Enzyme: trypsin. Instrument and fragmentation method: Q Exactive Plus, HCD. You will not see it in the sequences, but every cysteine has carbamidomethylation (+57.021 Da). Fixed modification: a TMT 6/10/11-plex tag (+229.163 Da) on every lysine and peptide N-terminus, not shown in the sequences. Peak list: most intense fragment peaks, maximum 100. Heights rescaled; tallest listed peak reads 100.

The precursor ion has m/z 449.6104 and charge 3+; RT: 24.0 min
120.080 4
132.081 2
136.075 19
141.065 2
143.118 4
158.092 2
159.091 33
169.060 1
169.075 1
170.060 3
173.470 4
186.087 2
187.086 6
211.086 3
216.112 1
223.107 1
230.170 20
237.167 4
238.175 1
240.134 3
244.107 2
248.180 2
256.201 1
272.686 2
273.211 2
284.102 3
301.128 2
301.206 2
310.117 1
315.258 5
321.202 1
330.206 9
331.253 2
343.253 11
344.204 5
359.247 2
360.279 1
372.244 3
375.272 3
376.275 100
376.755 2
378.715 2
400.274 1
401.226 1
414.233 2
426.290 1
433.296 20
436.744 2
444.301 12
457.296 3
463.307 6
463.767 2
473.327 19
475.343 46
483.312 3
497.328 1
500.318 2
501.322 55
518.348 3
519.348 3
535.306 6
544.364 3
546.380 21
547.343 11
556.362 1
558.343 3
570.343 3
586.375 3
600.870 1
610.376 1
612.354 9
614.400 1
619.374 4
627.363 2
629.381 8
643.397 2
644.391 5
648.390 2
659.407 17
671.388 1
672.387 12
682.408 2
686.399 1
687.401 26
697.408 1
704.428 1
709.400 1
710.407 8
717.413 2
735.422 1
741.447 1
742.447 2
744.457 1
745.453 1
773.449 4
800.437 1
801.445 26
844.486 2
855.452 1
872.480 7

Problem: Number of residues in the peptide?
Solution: It contains 8 residues.

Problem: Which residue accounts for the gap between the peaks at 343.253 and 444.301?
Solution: The residue mass of threonine (T) is 101.048, which matches the gap of 101.048.

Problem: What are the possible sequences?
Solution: LTGWNAVK - secure

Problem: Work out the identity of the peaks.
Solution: 376.275 y1 | 501.322 b3 | 475.343 y2 | 159.091 imm W | 801.445 b5 | 687.401 b4 | 546.380 y3 | 230.170 whole tag | 473.327 a3 | 659.407 a4 | 444.301 b2 | 343.253 b1 | 872.480 b6 | 315.258 a1 | 773.449 a5 | 483.312 b3-H2O | 158.092 internal NA-CO | 359.247 y1-NH3 | 643.397 y4-NH3 | 844.486 a6 | 244.107 internal GW | 186.087 internal NA | 301.128 internal WN | 855.452 b6-NH3 | 426.290 b2-H2O | 216.112 internal GW-CO | 238.175 y2++

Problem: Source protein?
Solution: homocitrate synthase (CTHT_0044760, G0S969, Chaetomium thermophilum), residues 356 to 363.